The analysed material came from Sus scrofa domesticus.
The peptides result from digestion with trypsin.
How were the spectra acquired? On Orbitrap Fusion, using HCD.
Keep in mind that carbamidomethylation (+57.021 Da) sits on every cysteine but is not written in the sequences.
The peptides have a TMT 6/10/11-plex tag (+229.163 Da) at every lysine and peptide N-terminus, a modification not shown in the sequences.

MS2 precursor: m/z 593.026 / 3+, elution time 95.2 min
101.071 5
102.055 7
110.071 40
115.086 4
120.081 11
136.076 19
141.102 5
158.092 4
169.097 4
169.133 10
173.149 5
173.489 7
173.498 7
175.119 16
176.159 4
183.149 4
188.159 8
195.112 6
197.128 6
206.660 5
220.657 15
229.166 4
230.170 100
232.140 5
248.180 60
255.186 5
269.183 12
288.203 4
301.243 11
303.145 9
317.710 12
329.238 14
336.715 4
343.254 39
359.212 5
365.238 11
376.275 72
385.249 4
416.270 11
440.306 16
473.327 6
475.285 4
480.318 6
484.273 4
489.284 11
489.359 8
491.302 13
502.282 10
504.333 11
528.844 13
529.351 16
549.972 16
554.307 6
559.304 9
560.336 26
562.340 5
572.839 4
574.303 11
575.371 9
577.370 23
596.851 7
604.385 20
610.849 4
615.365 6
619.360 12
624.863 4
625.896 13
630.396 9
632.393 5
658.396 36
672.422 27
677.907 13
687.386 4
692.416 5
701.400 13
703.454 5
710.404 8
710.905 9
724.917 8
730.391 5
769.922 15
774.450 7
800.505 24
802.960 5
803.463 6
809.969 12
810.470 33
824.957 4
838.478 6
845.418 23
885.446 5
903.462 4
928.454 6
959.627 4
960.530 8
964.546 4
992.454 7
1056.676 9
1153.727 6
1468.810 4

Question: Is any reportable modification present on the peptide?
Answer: None to report.

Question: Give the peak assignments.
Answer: [(376.275, "y1"), (491.302, "y2"), (604.385, "y3"), (703.454, "y4"), (800.505, "y5"), (560.336, "y7²⁺"), (624.863, "y8²⁺"), (724.917, "y10²⁺"), (329.238, "b1"), (416.270, "b2"), (529.351, "b3"), (658.396, "b4"), (489.284, "b6²⁺"), (701.400, "b10²⁺"), (960.530, "b6-NH3"), (301.243, "a1"), (102.055, "imm(E)"), (136.076, "imm(Y)"), (230.170, "cleaved tag")]

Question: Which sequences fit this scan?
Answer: VSLEYRPVIDK
Confidence in the match: 99%